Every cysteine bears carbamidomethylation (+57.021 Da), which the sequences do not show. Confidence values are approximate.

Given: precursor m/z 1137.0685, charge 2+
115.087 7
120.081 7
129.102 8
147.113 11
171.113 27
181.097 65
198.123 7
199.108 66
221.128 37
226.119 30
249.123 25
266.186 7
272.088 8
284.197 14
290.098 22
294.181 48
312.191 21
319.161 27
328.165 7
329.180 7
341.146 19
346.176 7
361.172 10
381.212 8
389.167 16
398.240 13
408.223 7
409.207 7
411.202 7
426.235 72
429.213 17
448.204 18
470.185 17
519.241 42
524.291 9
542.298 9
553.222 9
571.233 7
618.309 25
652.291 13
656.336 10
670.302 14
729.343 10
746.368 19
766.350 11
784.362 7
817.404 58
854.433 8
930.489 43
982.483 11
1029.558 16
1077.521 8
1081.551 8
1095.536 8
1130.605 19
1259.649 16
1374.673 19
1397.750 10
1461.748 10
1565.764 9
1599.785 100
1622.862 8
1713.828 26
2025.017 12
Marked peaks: Imm-F at 120.08 | y1-18 at 129.10 | y1 at 147.11 | int. VA at 171.11 | int. PT-18 at 181.10 | int. PQ-28 at 198.12 | int. PT at 199.11 | a2 at 221.13 | int. PQ at 226.12 | b2 at 249.12 | int. VIA at 284.20 | int. PTI-18 at 294.18 | int. PTI at 312.19 | y3 at 319.16 | b3-18 at 328.17 | int. TIN at 329.18 | int. PQD at 341.15 | b3 at 346.18 | int. PTIN at 426.24 | b4-18 at 429.21 | y4 at 448.20 | int. PQDE at 470.19 | y5 at 519.24 | b5-18 at 542.30 | int. PQDET at 571.23 | y6 at 618.31 | b6-18 at 656.34 | int. PQDETV at 670.30 | y7-17 at 729.34 | y7 at 746.37 | y8 at 817.40 | y9 at 930.49 | y10 at 1029.56 | y11 at 1130.61 | y12 at 1259.65 | y13 at 1374.67 | y15 at 1599.79 | y16 at 1713.83 | y19 at 2025.02
Peptide call: TFPTINPQDETVIAQVAEGDK, probability 0.99
Modified residues: none | Formula: C99H157N25O36 | Precursor mass error: +0.1 ppm | Neutral mass: 2272.122 Da

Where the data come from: The study covers Spodoptera frugiperda and Trichoplusia ni. Digestion protease: trypsin. The software merged each recognised isotope cluster into one peak at charge 1.